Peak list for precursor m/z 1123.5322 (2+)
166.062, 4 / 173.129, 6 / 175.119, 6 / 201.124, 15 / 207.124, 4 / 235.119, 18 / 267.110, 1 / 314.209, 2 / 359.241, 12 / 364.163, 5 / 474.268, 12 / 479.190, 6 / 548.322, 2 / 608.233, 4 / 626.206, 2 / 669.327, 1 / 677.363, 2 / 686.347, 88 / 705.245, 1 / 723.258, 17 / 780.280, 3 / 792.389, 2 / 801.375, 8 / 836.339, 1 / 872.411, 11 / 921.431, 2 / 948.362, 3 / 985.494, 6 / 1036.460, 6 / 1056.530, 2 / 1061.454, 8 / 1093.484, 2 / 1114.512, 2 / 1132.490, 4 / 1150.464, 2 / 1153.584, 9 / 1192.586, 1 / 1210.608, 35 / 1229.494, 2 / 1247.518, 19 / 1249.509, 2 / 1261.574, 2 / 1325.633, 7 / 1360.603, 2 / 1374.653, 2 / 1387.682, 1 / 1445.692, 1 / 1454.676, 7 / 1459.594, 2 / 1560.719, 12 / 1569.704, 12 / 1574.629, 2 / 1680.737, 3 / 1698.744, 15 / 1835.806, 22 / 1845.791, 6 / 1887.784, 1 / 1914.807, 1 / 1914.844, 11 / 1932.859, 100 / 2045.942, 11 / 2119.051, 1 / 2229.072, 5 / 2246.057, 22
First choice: TVIPHEDEDGPALADPDDALR (prob. 0.99)
Modified residues: none | Molecular formula: C95H148N26O37 | Precursor error: -0.0 ppm | Backbone bonds with an ion: 17 of 20 | Protein: Pentachlorophenol 4-monooxygenase (pcpB3, A0ABY3YUB9) | Protein positions: 469-489 | Protein's organism: Streptomyces rimosus | Residues the ladder does not order: T1-V2, P16-D17, A19-L20
Fragment annotation:
166.062, 4 ? / 173.129, 6 a2 / 175.119, 6 y1 / 201.124, 15 b2 / 207.124, 4 internal-PH-CO / 235.119, 18 internal-PH / 267.110, 1 internal-HE / 314.209, 2 b3 / 359.241, 12 y3 / 364.163, 5 internal-PHE / 474.268, 12 y4 / 479.190, 6 internal-PHED / 548.322, 2 b5 / 608.233, 4 internal-PHEDE / 626.206, 2 ? / 669.327, 1 y6-NH3 / 677.363, 2 b6 / 686.347, 88 y6 / 705.245, 1 ? / 723.258, 17 internal-PHEDED / 780.280, 3 ? / 792.389, 2 b7 / 801.375, 8 y7 / 836.339, 1 ? / 872.411, 11 y8 / 921.431, 2 b8 / 948.362, 3 ? / 985.494, 6 y9 / 1036.460, 6 b9 / 1056.530, 2 y10 / 1061.454, 8 ? / 1093.484, 2 b10 / 1114.512, 2 ? / 1132.490, 4 ? / 1150.464, 2 ? / 1153.584, 9 y11 / 1192.586, 1 ? / 1210.608, 35 y12 / 1229.494, 2 ? / 1247.518, 19 ? / 1249.509, 2 ? / 1261.574, 2 b12 / 1325.633, 7 y13 / 1360.603, 2 ? / 1374.653, 2 b13 / 1387.682, 1 ? / 1445.692, 1 b14 / 1454.676, 7 y14 / 1459.594, 2 ? / 1560.719, 12 b15 / 1569.704, 12 y15 / 1574.629, 2 ? / 1680.737, 3 y16-H2O / 1698.744, 15 y16 / 1835.806, 22 y17 / 1845.791, 6 ? / 1887.784, 1 ? / 1914.807, 1 ? / 1914.844, 11 y18-H2O / 1932.859, 100 y18 / 2045.942, 11 y19 / 2119.051, 1 ? / 2229.072, 5 ? / 2246.057, 22 precursor

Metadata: The sample was obtained from Streptomyces rimosus subsp. rimosus. Sample conditions: material: cells. Enzyme: trypsin. Spectra from Q Exactive HF. Charge deconvolution was applied to those fragments whose charge was readable.